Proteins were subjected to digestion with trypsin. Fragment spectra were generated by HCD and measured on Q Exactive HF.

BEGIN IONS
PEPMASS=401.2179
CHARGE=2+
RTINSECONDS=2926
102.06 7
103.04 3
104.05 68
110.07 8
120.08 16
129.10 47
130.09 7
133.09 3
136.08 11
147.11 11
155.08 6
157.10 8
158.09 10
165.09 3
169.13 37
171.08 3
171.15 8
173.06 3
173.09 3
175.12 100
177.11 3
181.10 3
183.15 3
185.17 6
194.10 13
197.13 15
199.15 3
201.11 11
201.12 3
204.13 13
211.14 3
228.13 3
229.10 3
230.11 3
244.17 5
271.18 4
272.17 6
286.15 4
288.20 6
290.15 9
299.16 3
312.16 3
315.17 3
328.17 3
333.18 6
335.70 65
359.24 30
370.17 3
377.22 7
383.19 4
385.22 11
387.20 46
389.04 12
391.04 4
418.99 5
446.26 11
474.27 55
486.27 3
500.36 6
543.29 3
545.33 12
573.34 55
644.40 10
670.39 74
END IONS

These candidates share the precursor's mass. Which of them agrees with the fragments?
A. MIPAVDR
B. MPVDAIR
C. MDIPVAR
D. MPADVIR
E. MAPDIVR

Option B, MPVDAIR.

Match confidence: firm
Fragment annotation:
104.05	M immonium
158.09	y1-NH3+
169.13	internal-PV-CO
175.12	y1+
197.13	internal-PV
201.11	a2+
229.10	b2+
271.18	y2-NH3+
288.20	y2+
312.16	internal-PVD
328.17	b3+
335.70	y6++
359.24	y3+
383.19	internal-PVDA
474.27	y4+
573.34	y5+
670.39	y6+